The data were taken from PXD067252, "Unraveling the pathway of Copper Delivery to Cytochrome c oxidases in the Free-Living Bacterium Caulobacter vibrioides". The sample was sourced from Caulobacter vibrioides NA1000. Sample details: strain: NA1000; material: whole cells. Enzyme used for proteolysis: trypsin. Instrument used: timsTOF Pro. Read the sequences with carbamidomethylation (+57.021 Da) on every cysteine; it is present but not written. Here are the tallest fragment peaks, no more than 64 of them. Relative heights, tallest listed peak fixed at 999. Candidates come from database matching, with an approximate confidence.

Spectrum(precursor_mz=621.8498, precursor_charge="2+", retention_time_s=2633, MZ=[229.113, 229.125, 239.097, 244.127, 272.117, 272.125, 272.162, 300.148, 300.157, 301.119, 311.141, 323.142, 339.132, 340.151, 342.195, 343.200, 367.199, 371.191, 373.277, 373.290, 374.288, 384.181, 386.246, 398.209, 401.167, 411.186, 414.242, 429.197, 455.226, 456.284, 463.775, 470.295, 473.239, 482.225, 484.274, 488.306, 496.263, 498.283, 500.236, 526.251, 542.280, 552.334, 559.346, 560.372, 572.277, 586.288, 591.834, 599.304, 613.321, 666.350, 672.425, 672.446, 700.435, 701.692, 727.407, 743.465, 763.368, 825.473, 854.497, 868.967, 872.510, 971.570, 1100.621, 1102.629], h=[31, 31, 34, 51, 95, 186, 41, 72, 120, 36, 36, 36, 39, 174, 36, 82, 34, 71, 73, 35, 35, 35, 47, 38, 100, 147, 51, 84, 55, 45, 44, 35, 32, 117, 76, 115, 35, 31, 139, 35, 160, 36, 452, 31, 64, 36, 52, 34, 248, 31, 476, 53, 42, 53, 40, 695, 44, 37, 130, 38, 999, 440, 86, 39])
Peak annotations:
m/z 373.277: y3 +LLK
m/z 488.306: y4 +D
m/z 559.346: y5 +A
m/z 672.425: y6 +L
m/z 743.465: y7 +A
m/z 872.510: y8 +E
m/z 971.570: y9 +V
m/z 1100.621: y10 +E
m/z 272.125: b3 +AAE
m/z 371.191: b4 +V
m/z 500.236: b5 +E
m/z 470.295: y4-H2O
m/z 854.497: y8-H2O
m/z 482.225: b5-H2O
m/z 666.350: b7-H2O
m/z 244.127: a3
m/z 343.200: a4
m/z 300.157: AEV internal
m/z 429.197: AEVE internal
Likeliest peptide: AAEVEALADLLK, 0.99
Modifications: none | Chemical formula: C55H95N13O19 | Calculated mass: 1241.6867 Da | Intensity explained: 63% | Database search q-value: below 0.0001 | From protein: GumN superfamily protein (CCNA_00733, A0A0H3C5F2) | Residues: 265-276 | Observed mass: 1241.685 Da